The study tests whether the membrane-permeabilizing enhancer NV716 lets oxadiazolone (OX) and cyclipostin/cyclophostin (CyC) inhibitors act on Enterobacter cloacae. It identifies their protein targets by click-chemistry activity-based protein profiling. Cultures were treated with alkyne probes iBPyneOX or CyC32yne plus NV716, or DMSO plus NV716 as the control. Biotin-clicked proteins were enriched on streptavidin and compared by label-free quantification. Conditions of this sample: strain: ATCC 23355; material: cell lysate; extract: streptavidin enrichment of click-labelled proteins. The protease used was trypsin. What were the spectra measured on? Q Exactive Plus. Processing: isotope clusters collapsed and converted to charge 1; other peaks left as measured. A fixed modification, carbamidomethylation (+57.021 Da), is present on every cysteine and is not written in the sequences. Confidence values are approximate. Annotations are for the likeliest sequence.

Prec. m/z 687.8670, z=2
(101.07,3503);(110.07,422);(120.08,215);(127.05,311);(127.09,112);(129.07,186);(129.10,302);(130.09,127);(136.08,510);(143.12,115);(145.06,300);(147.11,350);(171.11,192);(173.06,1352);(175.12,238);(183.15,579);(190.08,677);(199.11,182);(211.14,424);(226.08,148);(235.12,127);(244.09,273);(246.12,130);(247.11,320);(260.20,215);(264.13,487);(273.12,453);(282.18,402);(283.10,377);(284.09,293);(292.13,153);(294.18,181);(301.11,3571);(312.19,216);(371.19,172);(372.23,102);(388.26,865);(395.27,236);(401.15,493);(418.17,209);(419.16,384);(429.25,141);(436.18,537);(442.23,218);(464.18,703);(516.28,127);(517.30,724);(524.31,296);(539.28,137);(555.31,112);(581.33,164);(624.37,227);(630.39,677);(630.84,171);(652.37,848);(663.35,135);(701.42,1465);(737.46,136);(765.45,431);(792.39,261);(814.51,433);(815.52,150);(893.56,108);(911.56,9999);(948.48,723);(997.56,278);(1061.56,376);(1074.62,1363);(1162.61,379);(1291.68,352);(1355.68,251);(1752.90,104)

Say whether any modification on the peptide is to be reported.
Negative.

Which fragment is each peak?
147.11 [y_1 +K]; 260.20 [y_2 +L]; 388.26 [y_4 +GA]; 517.30 [y_5 +E]; 630.39 [y_6 +L]; 701.42 [y_7 +A]; 814.51 [y_8 +I]; 911.56 [y_9 +P]; 1074.62 [y_10 +Y]; 173.06 [b_2 +GD]; 301.11 [b_3 +Q]; 464.18 [b_4 +Y]; 129.10 [y_1-H2O]; 130.09 [y_1-NH3]; 283.10 [b_3-H2O]; 284.09 [b_3-NH3]; 145.06 [a_2]; 273.12 [a_3]; 436.18 [a_4]; 129.07 [internal GA]; 183.15 [internal PI-CO]; 211.14 [internal PI]; 244.09 [internal DQ]; 264.13 [internal QY-CO]; 282.18 [internal PIA]; 292.13 [internal QY]; 371.19 [internal ALEG]; 395.27 [internal PIAL]; 524.31 [internal PIALE]; 581.33 [internal PIALEG]; 101.07 [immonium Q]; 136.08 [immonium Y]

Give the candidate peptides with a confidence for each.
  GDQYPIALEGALK 99%

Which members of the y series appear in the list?
y1, y2, y4, y5, y6, y7, y8, y9 and y10.